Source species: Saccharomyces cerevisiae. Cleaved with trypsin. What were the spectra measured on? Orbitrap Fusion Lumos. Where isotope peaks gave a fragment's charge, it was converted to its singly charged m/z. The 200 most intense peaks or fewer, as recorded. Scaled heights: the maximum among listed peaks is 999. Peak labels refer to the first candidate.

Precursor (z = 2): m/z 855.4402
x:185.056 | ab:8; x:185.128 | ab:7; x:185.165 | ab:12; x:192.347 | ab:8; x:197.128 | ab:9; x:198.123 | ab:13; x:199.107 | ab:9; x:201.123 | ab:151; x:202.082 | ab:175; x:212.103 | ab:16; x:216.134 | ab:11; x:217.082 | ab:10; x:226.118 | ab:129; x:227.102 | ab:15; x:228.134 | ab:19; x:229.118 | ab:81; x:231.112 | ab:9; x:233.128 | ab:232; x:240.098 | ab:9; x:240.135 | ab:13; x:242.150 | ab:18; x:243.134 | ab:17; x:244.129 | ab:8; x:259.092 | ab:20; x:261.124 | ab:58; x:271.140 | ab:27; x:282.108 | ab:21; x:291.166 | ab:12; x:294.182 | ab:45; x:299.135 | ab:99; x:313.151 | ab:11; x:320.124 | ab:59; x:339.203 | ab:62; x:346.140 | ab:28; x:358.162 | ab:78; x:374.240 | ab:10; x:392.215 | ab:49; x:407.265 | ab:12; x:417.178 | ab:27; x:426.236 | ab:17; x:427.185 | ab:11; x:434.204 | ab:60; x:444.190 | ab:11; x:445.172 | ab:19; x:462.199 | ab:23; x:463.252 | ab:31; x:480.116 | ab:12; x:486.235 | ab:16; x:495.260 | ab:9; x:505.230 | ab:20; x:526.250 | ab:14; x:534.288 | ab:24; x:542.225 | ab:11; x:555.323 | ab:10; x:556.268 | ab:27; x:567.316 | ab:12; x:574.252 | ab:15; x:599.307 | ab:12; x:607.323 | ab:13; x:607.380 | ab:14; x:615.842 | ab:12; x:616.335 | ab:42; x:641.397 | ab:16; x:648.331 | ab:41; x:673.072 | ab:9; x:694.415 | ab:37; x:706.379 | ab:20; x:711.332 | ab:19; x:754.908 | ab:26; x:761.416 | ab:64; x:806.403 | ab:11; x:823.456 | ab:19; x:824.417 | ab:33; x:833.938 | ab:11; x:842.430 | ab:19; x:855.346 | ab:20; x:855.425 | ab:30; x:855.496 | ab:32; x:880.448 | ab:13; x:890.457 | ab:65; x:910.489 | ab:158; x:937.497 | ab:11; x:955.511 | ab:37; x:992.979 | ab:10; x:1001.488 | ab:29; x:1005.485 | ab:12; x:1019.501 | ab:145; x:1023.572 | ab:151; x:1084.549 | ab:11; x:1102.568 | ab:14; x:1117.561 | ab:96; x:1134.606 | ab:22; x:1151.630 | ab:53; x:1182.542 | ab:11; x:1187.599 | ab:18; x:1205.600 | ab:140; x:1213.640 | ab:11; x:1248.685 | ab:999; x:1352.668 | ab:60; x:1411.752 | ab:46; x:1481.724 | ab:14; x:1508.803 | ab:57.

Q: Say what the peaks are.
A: y2+ +FK (294.182), y3+ +L (407.265), y5+ +SL (607.380), y6+ +S (694.415), y7+ +E (823.456), y8+ +S (910.489), y9+ +I (1023.572), y10+ +Q (1151.630), y11+ +P (1248.685), y12+ +Y (1411.752), y12++ (706.379), y13+ +P (1508.803), y13++ (754.908), b2+ +SN (202.082), b3+ +P (299.135), b4+ +Y (462.199), y10-NH3+ (1134.606), y10-H2O++ (567.316), y11-H2O++ (615.842), y11-NH3++ (616.335), b2-NH3+ (185.056), b3-NH3+ (282.108), b4-H2O+ (444.190), b4-NH3+ (445.172), b5-NH3+ (542.225), a3+ (271.140), a4+ (434.204), int(PQ-CO) (198.123), int(IS) (201.123), int(NP) (212.103), int(SE) (217.082), int(PQ) (226.118), int(PY-CO) (233.128), int(QI) (242.150), int(PY) (261.124), int(PQI) (339.203), int(PQIS) (426.236), int(PYPQ) (486.235)

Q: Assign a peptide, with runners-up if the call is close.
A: SNPYPQISESSLLFK (99%)

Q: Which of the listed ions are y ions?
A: y2, y3, y5, y6, y7, y8, y9, y10, y11, y12 and y13.

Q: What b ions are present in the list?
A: b2, b3 and b4.

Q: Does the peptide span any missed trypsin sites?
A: Zero missed sites.